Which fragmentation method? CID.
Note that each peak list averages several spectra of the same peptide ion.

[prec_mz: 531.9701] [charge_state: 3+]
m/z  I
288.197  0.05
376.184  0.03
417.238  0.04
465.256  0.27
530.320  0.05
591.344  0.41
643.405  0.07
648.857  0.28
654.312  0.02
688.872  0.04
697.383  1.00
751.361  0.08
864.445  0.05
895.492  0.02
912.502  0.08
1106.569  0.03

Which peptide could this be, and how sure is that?
TVPDLRPGDIIELR
Certainty: confident, 99%
Other possibilities: none

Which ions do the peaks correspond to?
y12++ (697.383) | y10++ (591.344) | y11++ (648.857) | y12+++ (465.256) | y8+ (912.502) | y5+ (643.405) | y2+ (288.197) | y4+ (530.320) | y3+ (417.238) | y12-NH3++ (688.872)